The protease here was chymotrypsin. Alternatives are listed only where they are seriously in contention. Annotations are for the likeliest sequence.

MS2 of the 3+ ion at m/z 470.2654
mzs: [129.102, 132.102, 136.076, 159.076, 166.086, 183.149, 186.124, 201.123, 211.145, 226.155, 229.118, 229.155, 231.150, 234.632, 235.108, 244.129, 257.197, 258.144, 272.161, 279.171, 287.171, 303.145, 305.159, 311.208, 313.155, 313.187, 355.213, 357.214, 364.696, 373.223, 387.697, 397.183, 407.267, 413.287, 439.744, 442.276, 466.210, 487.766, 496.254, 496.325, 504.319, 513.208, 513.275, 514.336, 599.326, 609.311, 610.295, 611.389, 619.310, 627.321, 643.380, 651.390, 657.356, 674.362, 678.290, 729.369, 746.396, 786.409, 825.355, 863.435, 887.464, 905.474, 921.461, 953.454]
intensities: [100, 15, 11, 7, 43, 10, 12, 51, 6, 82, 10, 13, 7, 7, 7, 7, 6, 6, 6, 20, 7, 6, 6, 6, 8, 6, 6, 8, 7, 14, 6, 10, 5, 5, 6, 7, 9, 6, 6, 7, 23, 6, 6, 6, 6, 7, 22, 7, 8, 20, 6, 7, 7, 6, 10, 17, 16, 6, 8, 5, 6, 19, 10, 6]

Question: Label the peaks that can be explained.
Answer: y1 (132.102); b2 (159.076); y2 (279.171); b3 (287.171); b6-18^2 (313.187); y3 (407.267); b5-18 (496.325); y4 (504.319); b5 (514.336); b6 (643.380); y5 (651.390); b8-18 (887.464); b8 (905.474)

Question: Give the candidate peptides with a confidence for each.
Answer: TGKKVEDFPKFL
Est. probability: 0.99

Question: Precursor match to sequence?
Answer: -1.3 ppm, based on a calculated m/z of 470.2660.

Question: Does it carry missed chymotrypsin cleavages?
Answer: Missed after F11; count 1.

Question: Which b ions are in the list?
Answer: b2, b3, b5, b6 and b8.

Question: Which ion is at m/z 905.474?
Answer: That's b8 at m/z 905.474, in other words the first 8 residues (TGKKVEDF), charge 1+.